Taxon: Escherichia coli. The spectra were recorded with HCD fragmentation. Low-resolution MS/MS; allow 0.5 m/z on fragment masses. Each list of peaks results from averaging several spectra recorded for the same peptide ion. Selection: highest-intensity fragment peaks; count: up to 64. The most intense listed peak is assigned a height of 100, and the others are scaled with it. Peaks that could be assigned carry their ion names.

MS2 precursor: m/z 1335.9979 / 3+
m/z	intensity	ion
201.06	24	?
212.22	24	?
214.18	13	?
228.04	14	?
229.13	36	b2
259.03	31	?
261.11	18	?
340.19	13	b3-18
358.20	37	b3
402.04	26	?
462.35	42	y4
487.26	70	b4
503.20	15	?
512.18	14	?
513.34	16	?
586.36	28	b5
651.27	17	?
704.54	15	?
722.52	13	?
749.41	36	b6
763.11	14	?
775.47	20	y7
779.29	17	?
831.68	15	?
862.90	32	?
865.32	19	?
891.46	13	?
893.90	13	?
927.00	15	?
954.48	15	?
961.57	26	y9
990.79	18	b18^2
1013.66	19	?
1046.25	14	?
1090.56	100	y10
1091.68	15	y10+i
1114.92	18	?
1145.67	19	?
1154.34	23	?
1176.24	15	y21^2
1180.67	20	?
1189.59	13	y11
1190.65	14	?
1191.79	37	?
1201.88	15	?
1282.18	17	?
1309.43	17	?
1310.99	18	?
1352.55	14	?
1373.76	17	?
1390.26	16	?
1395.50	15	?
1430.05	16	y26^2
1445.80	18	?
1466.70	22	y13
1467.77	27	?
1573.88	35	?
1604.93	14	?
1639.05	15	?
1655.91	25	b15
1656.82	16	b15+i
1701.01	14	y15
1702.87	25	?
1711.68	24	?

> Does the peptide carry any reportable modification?
Nope.

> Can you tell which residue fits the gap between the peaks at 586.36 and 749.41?
The distance between the peaks is 163.05, which fits the residue mass of tyrosine (Y), 163.06.

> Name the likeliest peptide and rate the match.
DIEEVYLNGDLEHGAPNILNVSFNYVEGESLIMALK
Estimated probability: 0.99
Other candidates: nothing close